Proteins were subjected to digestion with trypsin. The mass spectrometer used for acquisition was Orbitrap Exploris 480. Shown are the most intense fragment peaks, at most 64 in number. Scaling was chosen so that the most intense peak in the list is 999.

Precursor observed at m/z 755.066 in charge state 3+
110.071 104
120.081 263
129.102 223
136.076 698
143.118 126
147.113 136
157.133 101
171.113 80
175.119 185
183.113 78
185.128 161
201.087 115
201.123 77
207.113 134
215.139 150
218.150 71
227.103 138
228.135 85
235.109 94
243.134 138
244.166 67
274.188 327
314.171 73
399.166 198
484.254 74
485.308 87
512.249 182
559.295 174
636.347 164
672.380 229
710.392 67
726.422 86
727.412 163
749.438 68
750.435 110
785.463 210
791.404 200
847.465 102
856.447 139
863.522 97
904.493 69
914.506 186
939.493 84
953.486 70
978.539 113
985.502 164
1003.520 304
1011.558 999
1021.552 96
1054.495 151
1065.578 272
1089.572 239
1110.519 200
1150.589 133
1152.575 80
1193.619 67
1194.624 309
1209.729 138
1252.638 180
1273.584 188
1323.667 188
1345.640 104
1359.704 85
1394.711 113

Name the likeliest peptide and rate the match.
1. IESNPHLLGQYPEILNQAAR	99%

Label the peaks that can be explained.
110.071 -> imm. H; 136.076 -> imm. Y; 175.119 -> y1; 215.139 -> a2; 243.134 -> b2; 559.295 -> y5; 672.380 -> y6; 785.463 -> y7; 791.404 -> b7; 904.493 -> b8; 914.506 -> y8; 1011.558 -> y9; 1089.572 -> b10; 1252.638 -> b11; 1359.704 -> y12

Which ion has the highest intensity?
At m/z 1011.558 the ion is y9, which denotes the last 9 residues (PEILNQAAR), charge 1+.

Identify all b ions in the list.
b2, b7, b8, b10 and b11.